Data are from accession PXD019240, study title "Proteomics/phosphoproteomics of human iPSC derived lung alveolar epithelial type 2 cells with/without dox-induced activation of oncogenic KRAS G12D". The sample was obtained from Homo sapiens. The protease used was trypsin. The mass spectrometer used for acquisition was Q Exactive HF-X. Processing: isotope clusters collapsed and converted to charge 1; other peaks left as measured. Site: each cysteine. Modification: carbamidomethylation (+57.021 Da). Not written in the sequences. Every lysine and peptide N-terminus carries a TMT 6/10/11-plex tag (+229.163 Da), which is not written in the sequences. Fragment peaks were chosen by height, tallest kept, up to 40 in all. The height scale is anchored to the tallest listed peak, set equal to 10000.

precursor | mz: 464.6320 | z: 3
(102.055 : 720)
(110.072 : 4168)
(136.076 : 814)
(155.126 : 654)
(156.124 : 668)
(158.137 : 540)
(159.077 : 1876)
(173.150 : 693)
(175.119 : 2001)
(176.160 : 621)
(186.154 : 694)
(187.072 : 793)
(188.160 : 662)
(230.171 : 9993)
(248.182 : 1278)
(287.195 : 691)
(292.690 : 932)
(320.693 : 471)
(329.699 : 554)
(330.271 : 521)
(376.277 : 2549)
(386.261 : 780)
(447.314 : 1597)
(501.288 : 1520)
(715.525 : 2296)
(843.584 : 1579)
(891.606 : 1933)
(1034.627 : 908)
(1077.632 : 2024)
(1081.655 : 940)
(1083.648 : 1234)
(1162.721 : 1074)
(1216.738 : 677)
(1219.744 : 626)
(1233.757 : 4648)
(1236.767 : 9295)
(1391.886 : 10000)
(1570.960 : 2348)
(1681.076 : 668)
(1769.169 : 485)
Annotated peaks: 376.277 [y1 +K], 891.606 [y4 +ASK], 287.195 [b1 +G], 386.261 [b2 +V], 501.288 [b3 +D], 715.525 [y2-H2O], 1391.886 [prec], 230.171 [intact tag]
Top candidate: GVDASKK
Match probability: 90%
Theoretical neutral mass: 1390.8752 Da
Precursor mass error: -0.8 ppm
Intensity explained: 39%
Bond coverage: 4 of 6
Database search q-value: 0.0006
From protein: SH3 domain-containing kinase-binding protein 1 (SH3KBP1, Q96B97)
Position in protein: 526-532
Species: Homo sapiens
Precursor neutral mass: 1390.874 Da
Stretches of unproven order: A4-K6